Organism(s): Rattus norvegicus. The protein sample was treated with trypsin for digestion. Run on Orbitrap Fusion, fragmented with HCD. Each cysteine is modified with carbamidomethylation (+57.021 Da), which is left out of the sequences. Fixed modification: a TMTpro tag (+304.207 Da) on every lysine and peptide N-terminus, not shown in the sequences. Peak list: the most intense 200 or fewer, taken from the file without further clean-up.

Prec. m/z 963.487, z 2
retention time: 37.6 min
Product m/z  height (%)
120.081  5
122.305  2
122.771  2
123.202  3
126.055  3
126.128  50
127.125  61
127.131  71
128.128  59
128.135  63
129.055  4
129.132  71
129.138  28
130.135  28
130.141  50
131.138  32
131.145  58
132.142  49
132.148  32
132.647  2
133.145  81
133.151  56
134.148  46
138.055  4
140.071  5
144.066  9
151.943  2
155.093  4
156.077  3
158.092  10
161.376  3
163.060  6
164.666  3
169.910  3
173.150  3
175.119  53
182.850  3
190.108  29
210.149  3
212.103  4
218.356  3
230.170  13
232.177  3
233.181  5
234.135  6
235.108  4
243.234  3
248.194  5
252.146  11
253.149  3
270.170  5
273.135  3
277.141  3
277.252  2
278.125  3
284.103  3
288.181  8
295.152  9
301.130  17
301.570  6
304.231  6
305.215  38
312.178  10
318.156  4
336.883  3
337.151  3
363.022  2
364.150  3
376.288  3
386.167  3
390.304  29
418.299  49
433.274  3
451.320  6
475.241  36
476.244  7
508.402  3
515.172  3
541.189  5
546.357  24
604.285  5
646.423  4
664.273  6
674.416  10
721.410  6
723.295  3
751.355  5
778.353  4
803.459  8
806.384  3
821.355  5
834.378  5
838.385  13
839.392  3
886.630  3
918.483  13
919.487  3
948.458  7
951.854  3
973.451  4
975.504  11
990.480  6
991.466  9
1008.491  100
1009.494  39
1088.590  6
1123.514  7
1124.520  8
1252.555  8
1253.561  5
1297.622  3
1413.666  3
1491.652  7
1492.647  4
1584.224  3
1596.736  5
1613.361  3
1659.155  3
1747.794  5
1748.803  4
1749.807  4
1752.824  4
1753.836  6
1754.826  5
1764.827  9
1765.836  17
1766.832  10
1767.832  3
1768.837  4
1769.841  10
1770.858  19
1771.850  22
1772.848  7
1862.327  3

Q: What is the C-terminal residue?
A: Residue: arginine (R).

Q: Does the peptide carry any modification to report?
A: None.

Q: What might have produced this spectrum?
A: LQQEDGISFEYHR - 0.99

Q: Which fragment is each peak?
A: 175.12 is y1 +R | 312.18 is y2 +H | 475.24 is y3 +Y | 604.29 is y4 +E | 751.36 is y5 +F | 838.39 is y6 +S | 1008.49 is y8 +GI | 1123.51 is y9 +D | 1252.56 is y10 +E | 418.30 is b1 +L | 546.36 is b2 +Q | 674.42 is b3 +Q | 803.46 is b4 +E | 918.48 is b5 +D | 975.50 is b6 +G | 1088.59 is b7 +I | 158.09 is y1-NH3 | 295.15 is y2-NH3 | 821.36 is y6-NH3 | 990.48 is y8-H2O | 991.47 is y8-NH3 | 1491.65 is y12-NH3 | 390.30 is a1 | 646.42 is a3 | 235.11 is int(SF) | 273.14 is int(YH-CO) | 301.13 is int(YH) | 364.15 is int(SFE) | 386.17 is int(QQE) | 120.08 is imm(F) | 305.22 is tag ion | 126.13 is reporter ion | 127.13 is reporter ion | 127.13 is reporter ion | 128.13 is reporter ion | 128.14 is reporter ion | 129.13 is reporter ion | 129.14 is reporter ion | 130.14 is reporter ion | 130.14 is reporter ion | 131.14 is reporter ion | 131.15 is reporter ion | 132.14 is reporter ion | 132.15 is reporter ion | 133.15 is reporter ion | 133.15 is reporter ion | 134.15 is reporter ion | 476.24 is y3+i | 839.39 is y6+i | 919.49 is b5+i | 1009.49 is y8+i | 1124.52 is y9+i | 1253.56 is y10+i | 1492.65 is y12-NH3+i

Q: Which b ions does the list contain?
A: b1, b2, b3, b4, b5, b6 and b7.